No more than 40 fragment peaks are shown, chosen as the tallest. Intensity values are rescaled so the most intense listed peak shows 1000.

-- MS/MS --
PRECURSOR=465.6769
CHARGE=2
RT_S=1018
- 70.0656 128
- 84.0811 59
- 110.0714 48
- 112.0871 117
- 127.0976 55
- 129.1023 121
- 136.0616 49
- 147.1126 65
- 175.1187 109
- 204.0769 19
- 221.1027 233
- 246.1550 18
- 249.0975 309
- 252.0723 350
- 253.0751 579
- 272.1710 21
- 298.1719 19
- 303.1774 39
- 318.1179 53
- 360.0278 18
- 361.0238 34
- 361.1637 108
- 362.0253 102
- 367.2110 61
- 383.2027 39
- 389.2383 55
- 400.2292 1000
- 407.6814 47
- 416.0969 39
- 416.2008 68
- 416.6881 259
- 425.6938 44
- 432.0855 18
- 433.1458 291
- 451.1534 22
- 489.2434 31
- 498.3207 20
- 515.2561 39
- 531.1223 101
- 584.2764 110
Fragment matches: y1 +R = 175.1187 | y2 +A = 246.1550 | y3 +G = 303.1774 | y4 +P = 400.2292 | y5 +D = 515.2561 | b2 +[Gln->pyro-Glu]-QH = 249.0975 | b3 +S[Phospho] = 416.0969 | b4 +D = 531.1223 | y4-NH3 = 383.2027 | y6-H3PO4 = 584.2764 | b3-H3PO4 = 318.1179 | b4-H3PO4 = 433.1458 | a2 = 221.1027 | p-H3PO4^2 = 416.6881 | P immonium = 70.0656 | H immonium = 110.0714 | R-NH3 immonium = 112.0871
Assignment: [Gln->pyro-Glu]-QHS[Phospho]DPGAR
Posterior probability: 0.99
Runners-up: none close
Modifications: cyclisation to pyroglutamate on the N-terminus and phosphorylation on S3 | Calculated mass: 929.3393 Da | Intensity explained: 60% | Bonds covered: 6 of 7 | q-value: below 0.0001 | Protein: CACN subunit beta associated regulatory protein (CBARP, A0A1D5QX20) | Protein positions: 633-640 | Order taken from the database: Q1-H2

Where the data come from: The study's record names Macaca mulatta and Rattus norvegicus. Conditions of this sample: material: dorsolateral prefrontal cortex; time: 15.5 years of age; age group: young; extract: heat-stable fraction, TiO2 phosphopeptide enrichment. Protein cleavage by trypsin. Instrument: Q Exactive.